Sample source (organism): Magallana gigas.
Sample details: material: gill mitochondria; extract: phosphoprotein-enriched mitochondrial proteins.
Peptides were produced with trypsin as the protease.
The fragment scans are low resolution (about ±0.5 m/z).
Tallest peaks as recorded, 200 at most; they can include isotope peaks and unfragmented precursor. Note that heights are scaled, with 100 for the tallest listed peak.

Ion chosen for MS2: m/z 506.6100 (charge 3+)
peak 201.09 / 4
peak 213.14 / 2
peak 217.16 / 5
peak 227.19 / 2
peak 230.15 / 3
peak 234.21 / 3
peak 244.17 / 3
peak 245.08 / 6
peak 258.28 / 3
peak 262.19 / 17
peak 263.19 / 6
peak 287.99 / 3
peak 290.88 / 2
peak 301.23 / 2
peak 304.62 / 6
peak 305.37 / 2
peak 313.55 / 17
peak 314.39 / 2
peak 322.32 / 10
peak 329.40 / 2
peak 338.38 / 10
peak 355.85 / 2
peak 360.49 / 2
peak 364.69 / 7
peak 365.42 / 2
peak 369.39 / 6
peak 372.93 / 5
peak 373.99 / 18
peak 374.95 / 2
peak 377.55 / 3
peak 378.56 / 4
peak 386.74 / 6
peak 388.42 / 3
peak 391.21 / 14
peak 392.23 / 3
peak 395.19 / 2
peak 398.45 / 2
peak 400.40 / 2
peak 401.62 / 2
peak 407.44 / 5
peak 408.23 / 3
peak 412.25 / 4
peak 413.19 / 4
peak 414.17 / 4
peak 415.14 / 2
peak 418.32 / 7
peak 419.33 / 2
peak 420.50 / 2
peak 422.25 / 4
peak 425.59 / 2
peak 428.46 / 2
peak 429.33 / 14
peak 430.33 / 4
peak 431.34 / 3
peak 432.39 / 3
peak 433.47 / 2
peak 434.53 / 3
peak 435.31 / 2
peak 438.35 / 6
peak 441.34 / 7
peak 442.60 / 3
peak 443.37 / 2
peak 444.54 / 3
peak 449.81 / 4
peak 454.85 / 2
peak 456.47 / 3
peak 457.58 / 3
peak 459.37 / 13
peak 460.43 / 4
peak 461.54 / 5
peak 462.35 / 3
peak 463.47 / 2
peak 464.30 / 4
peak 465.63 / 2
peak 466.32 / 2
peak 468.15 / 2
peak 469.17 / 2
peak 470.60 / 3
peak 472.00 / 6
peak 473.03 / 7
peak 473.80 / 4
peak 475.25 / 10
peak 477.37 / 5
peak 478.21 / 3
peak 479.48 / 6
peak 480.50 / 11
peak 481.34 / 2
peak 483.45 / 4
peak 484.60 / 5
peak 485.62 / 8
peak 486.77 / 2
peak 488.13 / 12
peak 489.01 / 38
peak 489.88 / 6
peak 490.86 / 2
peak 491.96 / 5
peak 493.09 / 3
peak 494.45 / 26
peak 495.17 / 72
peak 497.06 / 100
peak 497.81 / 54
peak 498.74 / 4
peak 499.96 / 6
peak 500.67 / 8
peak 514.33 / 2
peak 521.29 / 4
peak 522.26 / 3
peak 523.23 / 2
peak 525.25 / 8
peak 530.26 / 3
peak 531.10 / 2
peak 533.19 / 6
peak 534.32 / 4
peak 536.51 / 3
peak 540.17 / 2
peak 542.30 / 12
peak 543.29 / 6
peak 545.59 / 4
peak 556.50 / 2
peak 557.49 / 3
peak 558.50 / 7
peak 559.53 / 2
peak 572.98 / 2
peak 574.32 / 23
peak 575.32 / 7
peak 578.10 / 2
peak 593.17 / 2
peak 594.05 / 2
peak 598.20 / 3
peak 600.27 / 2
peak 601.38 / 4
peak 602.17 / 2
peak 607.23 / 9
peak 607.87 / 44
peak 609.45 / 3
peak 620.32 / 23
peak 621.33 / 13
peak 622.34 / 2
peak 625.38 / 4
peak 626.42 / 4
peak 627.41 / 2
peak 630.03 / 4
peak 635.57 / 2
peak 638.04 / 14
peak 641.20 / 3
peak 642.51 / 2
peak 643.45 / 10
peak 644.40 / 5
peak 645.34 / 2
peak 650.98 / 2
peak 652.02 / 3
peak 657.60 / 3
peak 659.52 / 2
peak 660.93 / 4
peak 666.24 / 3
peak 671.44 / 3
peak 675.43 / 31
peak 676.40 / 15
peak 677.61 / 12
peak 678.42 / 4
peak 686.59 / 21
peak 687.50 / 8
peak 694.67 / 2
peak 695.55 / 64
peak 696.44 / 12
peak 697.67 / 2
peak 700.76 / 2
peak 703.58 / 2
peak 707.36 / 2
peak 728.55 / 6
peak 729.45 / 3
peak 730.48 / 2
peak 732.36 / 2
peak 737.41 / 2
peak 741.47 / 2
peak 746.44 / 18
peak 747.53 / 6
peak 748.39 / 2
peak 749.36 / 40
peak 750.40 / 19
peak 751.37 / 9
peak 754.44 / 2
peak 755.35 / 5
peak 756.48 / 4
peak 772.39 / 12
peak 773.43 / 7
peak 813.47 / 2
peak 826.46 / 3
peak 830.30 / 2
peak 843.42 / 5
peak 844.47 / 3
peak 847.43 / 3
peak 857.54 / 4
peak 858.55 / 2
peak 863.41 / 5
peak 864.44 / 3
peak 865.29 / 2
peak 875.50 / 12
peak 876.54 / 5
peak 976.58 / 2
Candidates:
1) KDGQITEATDAKLK (confident, 99%)
Mass error: -1.0 ppm; Matched intensity: 27%; Backbone bonds with an ion: 9 of 13
Identified fragments: [(695.55, "y13^2"), (489.01, "y9^2"), (675.43, "y6"), (574.32, "y5"), (686.59, "b13^2 or y13-H2O^2"), (373.99, "y7^2"), (746.44, "y7"), (676.40, "y6 iso1"), (429.33, "b4 or y8-H2O^2"), (638.04, "y12^2"), (459.37, "y4"), (772.39, "b7"), (542.30, "b5"), (875.50, "y8"), (338.38, "y6^2"), (322.32, "b6^2"), (643.45, "b6"), (773.43, "b7 iso1"), (575.32, "y5 iso1"), (747.53, "y7 iso1"), (644.40, "b6 iso1"), (876.54, "y8 iso1"), (843.42, "b8"), (460.43, "y4 iso1"), (844.47, "b8 iso1"), (244.17, "b2"), (301.23, "b3"), (976.58, "y9")]